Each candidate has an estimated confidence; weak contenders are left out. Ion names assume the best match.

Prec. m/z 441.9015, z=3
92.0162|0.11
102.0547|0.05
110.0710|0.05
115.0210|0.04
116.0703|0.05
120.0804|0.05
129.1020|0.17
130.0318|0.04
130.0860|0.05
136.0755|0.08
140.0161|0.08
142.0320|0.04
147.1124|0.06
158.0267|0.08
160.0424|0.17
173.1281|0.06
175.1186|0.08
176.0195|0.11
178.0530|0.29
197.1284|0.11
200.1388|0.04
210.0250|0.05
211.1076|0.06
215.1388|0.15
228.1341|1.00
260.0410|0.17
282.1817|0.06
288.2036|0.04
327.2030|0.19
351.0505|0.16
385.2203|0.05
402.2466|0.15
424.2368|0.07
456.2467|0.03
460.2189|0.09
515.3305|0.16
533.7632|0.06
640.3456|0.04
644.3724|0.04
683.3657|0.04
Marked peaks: 515.3305 [y4]; 402.2466 [y3]; 136.0755 [imm. Y]; 175.1186 [y1]; 102.0547 [imm. E]; 385.2203 [y3-17]; 288.2036 [y2]; 644.3724 [y5]
What it could be:
  TKYE(+57.02)TELNLR - outside chance, 15%
  (+57.02)-TKYETELNLR - outside chance, 15%
  TK(+57.02)YETELNLR - outside chance, 5%

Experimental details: The biological source of the sample is Mus musculus. Conditions of this sample: material: keratinocytes; genotype: Cre-inducible TurboID-MAP3K1 transgenic. Enzymatic digestion was performed using trypsin. The mass spectrometer used was Orbitrap Eclipse, with HCD as the fragmentation method.